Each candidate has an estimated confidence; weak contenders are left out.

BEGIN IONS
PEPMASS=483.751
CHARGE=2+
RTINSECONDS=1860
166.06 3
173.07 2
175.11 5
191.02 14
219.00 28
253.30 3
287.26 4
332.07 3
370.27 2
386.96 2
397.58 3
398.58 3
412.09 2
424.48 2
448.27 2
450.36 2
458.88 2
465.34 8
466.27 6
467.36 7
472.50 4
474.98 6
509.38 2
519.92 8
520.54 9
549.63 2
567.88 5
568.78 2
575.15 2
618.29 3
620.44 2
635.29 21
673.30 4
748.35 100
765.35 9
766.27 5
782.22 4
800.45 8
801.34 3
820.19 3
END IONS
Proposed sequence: AFIDPEFK
Conf.: 0.99
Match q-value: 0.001
Protein: 2,3-bisphosphoglycerate-independent phosphoglycerate mutase (gpmI, A0A5D0WPG1)
Protein's organism: Acetobacterium wieringae
Fragment ions: 191.02 -> a2, 219.00 -> b2, 332.07 -> b3, 520.54 -> y4, 618.29 -> y5-NH3, 635.29 -> y5, 673.30 -> b6, 748.35 -> y6, 820.19 -> b7

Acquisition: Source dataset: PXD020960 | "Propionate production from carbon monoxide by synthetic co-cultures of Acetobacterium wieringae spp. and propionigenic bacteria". The study covers Acetobacterium wieringae and Anaerotignum neopropionicum DSM 3847. Enzymatic digestion was performed using trypsin. Instrument: LTQ Orbitrap (fragmentation by CID). MS2 resolution: low (0.5 m/z tolerance).